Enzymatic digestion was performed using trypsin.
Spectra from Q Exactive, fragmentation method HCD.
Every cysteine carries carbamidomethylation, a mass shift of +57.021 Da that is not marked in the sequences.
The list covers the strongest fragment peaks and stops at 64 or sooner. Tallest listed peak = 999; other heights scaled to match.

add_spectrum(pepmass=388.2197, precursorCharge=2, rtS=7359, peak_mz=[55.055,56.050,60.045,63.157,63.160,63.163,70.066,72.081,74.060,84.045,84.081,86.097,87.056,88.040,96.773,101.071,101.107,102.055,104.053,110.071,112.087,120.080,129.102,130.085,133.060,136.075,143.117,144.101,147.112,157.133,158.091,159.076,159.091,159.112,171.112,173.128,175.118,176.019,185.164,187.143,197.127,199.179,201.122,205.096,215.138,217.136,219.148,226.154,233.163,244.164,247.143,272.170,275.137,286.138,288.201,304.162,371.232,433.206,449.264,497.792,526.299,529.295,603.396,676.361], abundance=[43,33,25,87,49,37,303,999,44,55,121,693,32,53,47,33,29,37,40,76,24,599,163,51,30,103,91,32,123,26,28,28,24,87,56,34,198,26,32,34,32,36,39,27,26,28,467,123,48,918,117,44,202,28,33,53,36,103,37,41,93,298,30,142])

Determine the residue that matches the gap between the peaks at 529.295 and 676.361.
Taking the difference yields 147.066, in agreement with phenylalanine (F), residue mass 147.068.

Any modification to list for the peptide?
None.

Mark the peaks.
mz,ion
147.112,y1 +K
244.164,y2 +P
529.295,y5 +GLD
676.361,y6 +F
247.143,b2 +VF
304.162,b3 +G
129.102,y1-H2O
130.085,y1-NH3
226.154,y2-H2O
219.148,a2
143.117,int. GL-CO
171.112,int. GL
205.096,int. FG
286.138,int. GLD
433.206,int. FGLD
70.066,imm(P)
72.081,imm(V)
84.081,imm(K-NH3)
86.097,imm(L/I)
88.040,imm(D)
101.107,imm(K)
120.080,imm(F)

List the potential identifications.
VFGLDPK 0.95